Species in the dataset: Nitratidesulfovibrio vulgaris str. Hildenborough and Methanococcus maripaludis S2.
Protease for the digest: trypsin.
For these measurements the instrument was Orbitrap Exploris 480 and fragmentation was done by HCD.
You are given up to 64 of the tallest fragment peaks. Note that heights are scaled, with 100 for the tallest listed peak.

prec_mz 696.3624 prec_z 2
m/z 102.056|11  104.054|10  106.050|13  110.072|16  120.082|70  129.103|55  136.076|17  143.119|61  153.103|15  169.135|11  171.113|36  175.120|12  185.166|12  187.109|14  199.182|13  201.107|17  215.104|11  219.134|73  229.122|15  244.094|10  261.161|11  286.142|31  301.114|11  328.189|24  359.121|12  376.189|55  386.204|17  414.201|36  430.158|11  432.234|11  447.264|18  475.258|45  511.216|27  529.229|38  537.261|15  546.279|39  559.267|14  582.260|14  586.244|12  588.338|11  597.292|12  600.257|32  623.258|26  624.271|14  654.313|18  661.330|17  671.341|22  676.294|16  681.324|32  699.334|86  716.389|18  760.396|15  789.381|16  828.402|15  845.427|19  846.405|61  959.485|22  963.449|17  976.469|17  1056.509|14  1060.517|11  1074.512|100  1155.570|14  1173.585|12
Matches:
1. GLDGADAVFLDVIS - 0.99
Modified residues: none | Chemical formula: C62H98N14O22 | Monoisotopic mass: 1390.6980 Da | Mass error: +8.8 ppm | Bonds covered: 11 of 13 | Protein: DNA-binding protein (DVU_2251, Q729U7)
Marked peaks:
m/z 102.056|11(unassigned)  104.054|10(unassigned)  106.050|13(y1)  110.072|16(unassigned)  120.082|70(F immonium)  129.103|55(unassigned)  136.076|17(unassigned)  143.119|61(a2)  153.103|15(b2-H2O)  169.135|11(unassigned)  171.113|36(b2)  175.120|12(unassigned)  185.166|12(unassigned)  187.109|14(int DV-CO)  199.182|13(unassigned)  201.107|17(unassigned)  215.104|11(int DV)  219.134|73(y2)  229.122|15(unassigned)  244.094|10(int DGA)  261.161|11(int FL)  286.142|31(b3)  301.114|11(unassigned)  328.189|24(int LDV)  359.121|12(int DGAD)  376.189|55(int FLD)  386.204|17(a5)  414.201|36(b5)  430.158|11(unassigned)  432.234|11(unassigned)  447.264|18(unassigned)  475.258|45(int VFLD)  511.216|27(b6-H2O)  529.229|38(b6)  537.261|15(unassigned)  546.279|39(unassigned)  559.267|14(unassigned)  582.260|14(b7-H2O)  586.244|12(unassigned)  588.338|11(unassigned)  597.292|12(unassigned)  600.257|32(b7)  623.258|26(unassigned)  624.271|14(unassigned)  654.313|18(unassigned)  661.330|17(unassigned)  671.341|22(a8)  676.294|16(unassigned)  681.324|32(b8-H2O)  699.334|86(b8)  716.389|18(unassigned)  760.396|15(unassigned)  789.381|16(unassigned)  828.402|15(b9-H2O)  845.427|19(unassigned)  846.405|61(b9)  959.485|22(b10)  963.449|17(unassigned)  976.469|17(unassigned)  1056.509|14(b11-H2O)  1060.517|11(unassigned)  1074.512|100(b11)  1155.570|14(b12-H2O)  1173.585|12(b12)